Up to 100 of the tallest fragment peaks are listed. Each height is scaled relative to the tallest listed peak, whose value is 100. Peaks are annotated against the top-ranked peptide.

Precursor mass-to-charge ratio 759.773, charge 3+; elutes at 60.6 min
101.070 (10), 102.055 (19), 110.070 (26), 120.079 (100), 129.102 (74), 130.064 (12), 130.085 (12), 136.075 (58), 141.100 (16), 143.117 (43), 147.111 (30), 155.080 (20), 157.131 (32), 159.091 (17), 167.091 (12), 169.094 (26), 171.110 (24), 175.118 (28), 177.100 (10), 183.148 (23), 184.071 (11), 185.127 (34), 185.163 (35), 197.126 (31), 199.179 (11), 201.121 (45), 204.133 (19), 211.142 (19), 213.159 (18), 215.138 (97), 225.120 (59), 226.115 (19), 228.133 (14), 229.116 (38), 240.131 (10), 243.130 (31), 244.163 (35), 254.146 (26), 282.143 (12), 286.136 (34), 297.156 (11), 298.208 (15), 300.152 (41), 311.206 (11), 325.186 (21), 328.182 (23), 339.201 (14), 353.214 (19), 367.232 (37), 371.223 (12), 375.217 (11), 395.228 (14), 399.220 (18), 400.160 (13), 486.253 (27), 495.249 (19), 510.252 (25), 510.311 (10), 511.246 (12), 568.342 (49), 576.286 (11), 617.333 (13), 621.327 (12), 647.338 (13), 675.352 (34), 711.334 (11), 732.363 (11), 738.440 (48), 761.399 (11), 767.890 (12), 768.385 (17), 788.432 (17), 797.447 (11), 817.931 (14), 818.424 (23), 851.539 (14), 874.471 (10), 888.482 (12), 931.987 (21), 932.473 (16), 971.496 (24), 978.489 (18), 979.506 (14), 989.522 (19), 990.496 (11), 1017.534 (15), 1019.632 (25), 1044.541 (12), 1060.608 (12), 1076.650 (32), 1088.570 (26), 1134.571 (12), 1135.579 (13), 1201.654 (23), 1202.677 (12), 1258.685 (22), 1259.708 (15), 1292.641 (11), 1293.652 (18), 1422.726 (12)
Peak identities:
m/z 129.10: y_1-H2O
m/z 130.09: y_1-NH3
m/z 136.08: Y immonium
m/z 147.11: y_1
m/z 226.12: int GPA
m/z 244.16: y_2
m/z 325.19: int PLN
m/z 339.20: int LGPA
m/z 367.23: int VLGP
m/z 486.25: b_10-H2O++
m/z 495.25: b_10++
m/z 510.31: y_10++
m/z 568.34: y_5
m/z 576.29: b_6
m/z 621.33: b_13-NH3++
m/z 675.35: b_7
m/z 738.44: y_7
m/z 788.43: b_8
m/z 851.54: y_8
m/z 971.50: b_10-H2O
m/z 989.52: b_10
m/z 1019.63: y_10
m/z 1076.65: y_11
m/z 1088.57: b_11
m/z 1201.65: b_12
m/z 1258.69: b_13
Sequence: RGAAGYVLNSVLGPALGLPLNPK
Match confidence: 99%
Alternatives: none found
Modifications: none
Measured neutral mass: 2276.297 Da
Order taken from the database: R1-Y6, N9-S10, P14-A15, G17-L18, P19-N21
Probable co-eluting peptide: ELGIDIVIEGTGVFVDREGAGK/3 at m/z 758.74, with y_2 204.13, b_2 243.13, b_3 300.15, y_6 617.33, y_9 978.49, y_13 1292.64

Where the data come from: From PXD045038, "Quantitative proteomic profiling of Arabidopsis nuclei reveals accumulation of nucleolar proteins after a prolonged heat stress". Organism: Arabidopsis thaliana. Recorded for this sample: strain: Col-0; material: seedling nuclei; time: 15-day-old seedlings; medium: MS medium with 1% sucrose; extract: nuclear protein extract. The peptides come from proteins digested with trypsin. MS used: Q Exactive Plus.